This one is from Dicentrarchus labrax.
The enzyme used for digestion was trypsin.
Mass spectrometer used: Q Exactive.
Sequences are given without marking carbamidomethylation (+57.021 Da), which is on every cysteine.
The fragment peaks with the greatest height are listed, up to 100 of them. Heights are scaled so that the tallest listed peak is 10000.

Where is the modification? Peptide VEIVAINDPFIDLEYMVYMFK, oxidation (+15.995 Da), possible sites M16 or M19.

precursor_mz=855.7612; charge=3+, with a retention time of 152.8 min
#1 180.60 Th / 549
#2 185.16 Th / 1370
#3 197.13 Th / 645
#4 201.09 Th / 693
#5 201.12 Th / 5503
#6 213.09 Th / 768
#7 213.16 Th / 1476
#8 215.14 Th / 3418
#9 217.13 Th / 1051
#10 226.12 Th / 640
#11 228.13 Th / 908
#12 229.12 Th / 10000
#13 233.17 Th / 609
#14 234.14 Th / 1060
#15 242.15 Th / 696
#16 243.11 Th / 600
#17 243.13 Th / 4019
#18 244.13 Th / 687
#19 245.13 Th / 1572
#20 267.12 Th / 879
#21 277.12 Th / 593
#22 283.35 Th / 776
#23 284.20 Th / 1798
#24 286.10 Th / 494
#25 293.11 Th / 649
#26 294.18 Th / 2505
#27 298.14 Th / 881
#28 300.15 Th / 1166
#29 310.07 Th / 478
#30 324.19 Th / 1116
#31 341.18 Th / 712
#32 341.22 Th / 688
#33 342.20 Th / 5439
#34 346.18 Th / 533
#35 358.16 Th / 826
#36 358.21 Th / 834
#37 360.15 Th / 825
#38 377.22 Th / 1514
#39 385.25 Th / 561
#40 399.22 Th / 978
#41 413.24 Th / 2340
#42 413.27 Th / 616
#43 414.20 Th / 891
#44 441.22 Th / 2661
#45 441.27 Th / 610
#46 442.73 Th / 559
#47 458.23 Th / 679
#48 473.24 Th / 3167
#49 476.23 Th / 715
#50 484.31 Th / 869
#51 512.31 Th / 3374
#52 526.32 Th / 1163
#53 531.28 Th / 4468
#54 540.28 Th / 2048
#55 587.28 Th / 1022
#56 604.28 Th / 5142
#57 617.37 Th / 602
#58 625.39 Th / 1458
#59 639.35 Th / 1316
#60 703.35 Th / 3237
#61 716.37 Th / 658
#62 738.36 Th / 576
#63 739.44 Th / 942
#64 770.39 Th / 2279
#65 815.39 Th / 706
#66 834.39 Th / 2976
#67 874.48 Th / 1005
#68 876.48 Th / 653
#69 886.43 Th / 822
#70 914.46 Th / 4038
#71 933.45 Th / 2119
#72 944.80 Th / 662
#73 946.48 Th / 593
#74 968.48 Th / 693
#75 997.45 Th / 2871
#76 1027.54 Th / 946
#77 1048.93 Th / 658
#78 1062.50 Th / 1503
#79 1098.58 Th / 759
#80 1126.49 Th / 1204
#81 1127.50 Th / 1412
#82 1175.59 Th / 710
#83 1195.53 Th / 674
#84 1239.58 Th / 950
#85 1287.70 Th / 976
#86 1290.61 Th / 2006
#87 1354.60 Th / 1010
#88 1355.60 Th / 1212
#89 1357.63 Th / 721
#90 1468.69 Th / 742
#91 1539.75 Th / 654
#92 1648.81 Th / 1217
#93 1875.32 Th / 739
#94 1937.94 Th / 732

The modification sits at M19, so the peptide is VEIVAINDPFIDLEYMVYM[+15.9949]FK. The observation of y3 at 441.22, y4 at 604.28 and y5 at 703.35 is consistent with M19 and inconsistent with M16.

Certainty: 99%
Peak labels: 229.12 b2 | 201.12 a2 | 342.20 b3 | 604.28 y4 | 512.31 b5 | 703.35 y5 | 473.24 internal DPFI | 834.39 y6 | 997.45 y7 | 441.22 y3 | 294.18 y2 | 413.24 internal EIVA | 770.39 y6-CH4SO | 933.45 y7-CH4SO | 540.28 y4-CH4SO | 1290.61 y10-CH4SO | 284.20 internal IVA | 377.22 y3-CH4SO | 1062.50 y8-CH4SO | 625.39 b6 | 1127.50 y8 isotope | 639.35 y5-CH4SO | 1355.60 y10 isotope | 1126.49 y8 | 324.19 b3-H2O | 1354.60 y10 | 1239.58 y9 | 739.44 b7 | 414.20 internal AIND | 484.31 a5 | 358.21 internal PFI | 358.16 internal DLE | 360.15 internal DPF | 1098.58 b10 | 1175.59 y9-CH4SO | 413.27 a4 | 441.27 b4